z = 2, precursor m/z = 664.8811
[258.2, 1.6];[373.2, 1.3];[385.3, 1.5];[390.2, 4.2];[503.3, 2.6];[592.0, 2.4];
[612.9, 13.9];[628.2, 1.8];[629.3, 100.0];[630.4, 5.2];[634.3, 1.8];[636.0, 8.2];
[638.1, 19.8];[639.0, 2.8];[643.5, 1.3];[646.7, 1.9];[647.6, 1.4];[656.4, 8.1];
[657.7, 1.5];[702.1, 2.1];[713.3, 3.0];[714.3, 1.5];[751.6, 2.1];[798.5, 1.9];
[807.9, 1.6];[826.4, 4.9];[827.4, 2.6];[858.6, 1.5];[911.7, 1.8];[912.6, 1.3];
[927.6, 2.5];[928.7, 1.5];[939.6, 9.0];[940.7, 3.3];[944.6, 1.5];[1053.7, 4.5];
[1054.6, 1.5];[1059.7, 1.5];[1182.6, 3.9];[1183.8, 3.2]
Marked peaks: y3+ 390.2 | y4+ 503.3 | b10++ 592.0 | y8-NH3+ 927.6 | y8-NH3+ iso1 928.7 | b8+ 939.6 | b8+ iso1 940.7 | b9+ 1053.7 | b9+ iso1 1054.6 | b10+ 1182.6 | b10+ iso1 1183.8
Suggested sequence: IRDTLNIINEK
ID confidence: 0.99
Molecular formula: C57H101N17O19
Monoisotopic mass: 1327.7460 Da
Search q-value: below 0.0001
Observed mass: 1327.748 Da

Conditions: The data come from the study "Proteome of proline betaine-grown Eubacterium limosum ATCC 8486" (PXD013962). Taxon: Eubacterium limosum. The study asks which enzymes let the human gut acetogen Eubacterium limosum demethylate proline betaine to N-methyl proline. Cells grown on defined medium with proline betaine were profiled by proteomics, and the proteomes were compared with lactate-grown cells to find the proline betaine:tetrahydrofolate methyltransferase system. Anaerobic cultures harvested at OD600 0.45; cryogrinding, RIPA and urea/thiourea lysis, TCA precipitation, trypsin digestion; 2D LC (high-pH C18, 8 fractions, then low-pH C18) on Orbitrap Fusion with CID/ETD ion-trap MS2. Conditions of this sample: strain: ATCC 8486; material: cells; medium: defined medium with 50 mM proline betaine; treatment: growth substrate proline betaine. Digestion: trypsin. Data acquired on Orbitrap Fusion. The fragment scans are low resolution (about ±0.5 m/z).